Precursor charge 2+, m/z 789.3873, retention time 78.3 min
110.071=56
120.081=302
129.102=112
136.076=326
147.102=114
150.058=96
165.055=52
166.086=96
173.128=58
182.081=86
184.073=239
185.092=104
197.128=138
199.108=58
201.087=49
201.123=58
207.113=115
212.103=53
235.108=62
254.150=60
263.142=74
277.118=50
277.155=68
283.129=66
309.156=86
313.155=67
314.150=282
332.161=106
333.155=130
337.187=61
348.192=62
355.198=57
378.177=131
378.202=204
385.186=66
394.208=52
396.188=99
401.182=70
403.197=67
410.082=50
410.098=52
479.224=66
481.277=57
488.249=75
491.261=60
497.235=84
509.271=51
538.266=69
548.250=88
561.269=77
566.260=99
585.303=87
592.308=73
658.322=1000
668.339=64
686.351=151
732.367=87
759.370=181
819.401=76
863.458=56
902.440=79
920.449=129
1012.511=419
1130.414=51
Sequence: AYPSFPGVTPPNSIM
Reliability: high
Mods: none; Elemental formula: C73H108N16O21S; Calculated mass: 1576.7596 Da; Precursor error: +0.3 ppm; Explained intensity: 60%; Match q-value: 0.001; Observed mass: 1576.760 Da; Residues the ladder does not order: A1-Y2, S4-F5, P6-V8, P11-S13
Assignments: imm. F at 120.08; imm. Y at 136.08; y1 at 150.06; internal VT-CO at 173.13; internal PS at 185.09; internal TP at 199.11; internal VT at 201.12; a2 at 207.11; internal PN at 212.10; b2 at 235.11; internal PGV at 254.15; y2 at 263.14; internal PPN at 309.16; b3-H2O at 314.15; b3 at 332.16; internal PGVT at 355.20; internal PPNS at 396.19; b4-H2O at 401.18; internal PPNSI at 509.27; a5 at 538.27; b5-H2O at 548.25; y5 at 561.27; b5 at 566.26; internal PSFPGV at 585.30; y6 at 658.32; y7 at 759.37; b8 at 819.40; b9-H2O at 902.44; b9 at 920.45; y10 at 1012.51

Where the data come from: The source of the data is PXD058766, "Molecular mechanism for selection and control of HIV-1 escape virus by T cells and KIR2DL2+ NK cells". Organisms in this study: Homo sapiens and Human immunodeficiency virus 1. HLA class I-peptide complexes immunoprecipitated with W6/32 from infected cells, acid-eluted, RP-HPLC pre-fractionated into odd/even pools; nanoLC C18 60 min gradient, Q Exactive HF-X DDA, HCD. The sample: strain: CD4.221-C*12:02; material: B lymphoblastoid cells; treatment: HIV-1 NL4-3 PolV472A infection; genotype: virus Pol V472A mutant; time: 3 days post infection; extract: HLA class I peptides (W6/32 immunoprecipitation); fraction: even fraction pool. Protease: none.